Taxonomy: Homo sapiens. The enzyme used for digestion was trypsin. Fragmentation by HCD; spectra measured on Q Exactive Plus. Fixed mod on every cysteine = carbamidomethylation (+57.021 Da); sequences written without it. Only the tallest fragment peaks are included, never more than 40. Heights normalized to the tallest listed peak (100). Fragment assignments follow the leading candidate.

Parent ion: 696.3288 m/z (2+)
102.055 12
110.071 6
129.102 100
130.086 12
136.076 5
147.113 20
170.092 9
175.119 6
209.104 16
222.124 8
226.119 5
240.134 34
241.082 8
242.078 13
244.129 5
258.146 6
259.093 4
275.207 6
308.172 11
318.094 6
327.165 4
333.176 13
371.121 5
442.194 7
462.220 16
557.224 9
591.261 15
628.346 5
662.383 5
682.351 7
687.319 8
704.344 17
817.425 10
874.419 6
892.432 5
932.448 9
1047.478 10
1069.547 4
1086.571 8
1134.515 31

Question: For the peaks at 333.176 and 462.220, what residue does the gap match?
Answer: The gap comes to 129.044. The residue that fits is glutamate (E), residue mass 129.043.

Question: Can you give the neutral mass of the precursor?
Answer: 1390.643 Da, obtained as 2 × (m/z − 1.00728).

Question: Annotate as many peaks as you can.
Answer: 147.113 is y1, 333.176 is y3, 462.220 is y4, 591.261 is y5, 704.344 is y6, 817.425 is y7, 932.448 is y8, 1047.478 is y9, 1134.515 is y10, 258.146 is b2, 129.102 is y1-H2O, 130.086 is y1-NH3, 240.134 is b2-H2O, 327.165 is b3-H2O, 442.194 is b4-H2O, 557.224 is b5-H2O, 102.055 is a1, 687.319 is p-H2O++, 241.082 is EE-H2O internal, 259.093 is EE internal, 318.094 is SDD internal

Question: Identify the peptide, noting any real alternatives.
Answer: EKSDDILEEGEK - 99%

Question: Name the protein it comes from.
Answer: tRNA (guanine(27)-N(2))-dimethyltransferase (TRMT1L, Q7Z2T5), residues 335 to 346.